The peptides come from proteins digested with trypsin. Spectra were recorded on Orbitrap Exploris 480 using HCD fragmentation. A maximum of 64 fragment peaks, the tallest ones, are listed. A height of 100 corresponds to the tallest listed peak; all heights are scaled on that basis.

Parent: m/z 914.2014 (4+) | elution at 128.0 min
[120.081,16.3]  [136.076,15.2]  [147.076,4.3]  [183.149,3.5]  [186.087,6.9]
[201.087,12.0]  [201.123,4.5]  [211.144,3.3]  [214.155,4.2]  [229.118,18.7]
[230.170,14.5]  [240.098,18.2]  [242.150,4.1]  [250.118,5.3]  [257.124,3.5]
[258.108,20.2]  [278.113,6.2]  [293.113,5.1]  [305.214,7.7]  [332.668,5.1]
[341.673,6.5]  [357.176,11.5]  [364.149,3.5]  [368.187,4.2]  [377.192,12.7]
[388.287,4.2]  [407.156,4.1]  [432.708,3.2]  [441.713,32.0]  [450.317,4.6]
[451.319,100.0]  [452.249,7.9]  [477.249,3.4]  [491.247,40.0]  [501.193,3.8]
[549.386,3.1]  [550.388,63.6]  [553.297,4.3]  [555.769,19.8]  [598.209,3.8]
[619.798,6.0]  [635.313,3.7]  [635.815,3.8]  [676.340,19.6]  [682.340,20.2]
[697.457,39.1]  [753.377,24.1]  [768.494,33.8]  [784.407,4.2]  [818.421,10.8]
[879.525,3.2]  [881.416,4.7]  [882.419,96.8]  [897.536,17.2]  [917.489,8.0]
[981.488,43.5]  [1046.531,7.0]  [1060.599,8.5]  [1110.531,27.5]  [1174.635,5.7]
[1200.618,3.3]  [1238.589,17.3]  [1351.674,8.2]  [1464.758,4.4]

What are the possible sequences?
#1 [TMTpro]-M[Oxidation]TEAEVEQLLAGQEDANGC[Carbamidomethyl]INYEAFVK[TMTpro] - firm

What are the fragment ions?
[(120.08, "Imm-F"), (136.08, "Imm-Y"), (186.09, "int(GQ)"), (201.09, "int(EA)"), (201.12, "int(EV-CO)"), (214.16, "int(QL-CO)"), (229.12, "int(EV)"), (240.10, "int(EQ-H2O)"), (242.15, "int(QL)"), (250.12, "int(NY-CO)"), (257.12, "int(AGQ)"), (258.11, "int(EQ)"), (278.11, "int(NY)"), (293.11, "int(YE)"), (305.21, "whole tag"), (357.18, "int(VEQ)"), (364.15, "int(YEA)"), (407.16, "int(NYE)"), (451.32, "y1"), (452.25, "b1"), (550.39, "y2"), (553.30, "b2"), (682.34, "b3"), (697.46, "y3"), (753.38, "b4"), (768.49, "y4"), (818.42, "b5-CH4SO"), (879.53, "y5-H2O"), (882.42, "b5"), (897.54, "y5"), (917.49, "b6-CH4SO"), (981.49, "b6"), (1046.53, "b7-CH4SO"), (1060.60, "y6"), (1110.53, "b7"), (1174.64, "y7"), (1238.59, "b8"), (1351.67, "b9"), (1464.76, "b10")]